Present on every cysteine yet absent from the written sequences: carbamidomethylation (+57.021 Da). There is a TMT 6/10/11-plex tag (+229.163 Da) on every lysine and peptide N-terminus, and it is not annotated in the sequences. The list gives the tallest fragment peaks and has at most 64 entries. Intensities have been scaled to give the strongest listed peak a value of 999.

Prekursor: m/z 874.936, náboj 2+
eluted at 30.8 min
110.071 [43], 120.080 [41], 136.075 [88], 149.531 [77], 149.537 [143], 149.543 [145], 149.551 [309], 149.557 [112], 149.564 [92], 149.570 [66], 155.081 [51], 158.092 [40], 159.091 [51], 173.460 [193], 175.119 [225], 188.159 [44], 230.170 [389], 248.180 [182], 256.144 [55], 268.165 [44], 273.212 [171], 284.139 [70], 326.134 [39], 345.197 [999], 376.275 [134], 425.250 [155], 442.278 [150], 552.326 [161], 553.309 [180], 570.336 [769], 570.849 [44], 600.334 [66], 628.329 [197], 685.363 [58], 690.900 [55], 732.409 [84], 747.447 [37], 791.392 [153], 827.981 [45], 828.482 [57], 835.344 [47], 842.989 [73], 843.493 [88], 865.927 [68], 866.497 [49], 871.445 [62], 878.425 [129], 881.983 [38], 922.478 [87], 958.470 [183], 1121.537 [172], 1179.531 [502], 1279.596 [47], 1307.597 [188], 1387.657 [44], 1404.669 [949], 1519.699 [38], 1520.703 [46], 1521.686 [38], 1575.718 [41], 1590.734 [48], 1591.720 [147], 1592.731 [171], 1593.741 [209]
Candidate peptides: {"DPWYSWDQPGLR": "99%"}
Modified residues: only the fixed ones
Molecular formula: C79[13C]4H114N19[15N]O22
Monoisotopic mass: 1747.8521 Da
Share of listed intensity explained: 54%
Bond coverage: 8 of 11
Source protein: NADH dehydrogenase [ubiquinone] 1 beta subcomplex subunit 8, mitochondrial (NDUFB8, O95169)
Location: 87-98
Protein's organism: Homo sapiens
Marked peaks:
b1: 345.197
y5: 570.336
b7: 1179.531
cleaved tag: 230.170
y1: 175.119
b3: 628.329
b8: 1307.597
y8: 958.470
y5-NH3: 553.309
y9: 1121.537
y4-NH3: 425.250
b4: 791.392
y4: 442.278
b5: 878.425
immonium Y: 136.075
int(PW): 284.139
precursor-H2O++: 865.927
a3: 600.334
y7: 871.445
y6: 685.363
int(PW-CO): 256.144
int(PG): 155.081
immonium W: 159.091
int(PWYSWD): 835.344
a8: 1279.596
int(PGL): 268.165
y1-NH3: 158.092

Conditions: The sample derives from Homo sapiens. Experimental condition: material: sperm from semen; clinical group: normal. Protein digestion was performed with trypsin. These are HCD spectra acquired on Orbitrap Fusion.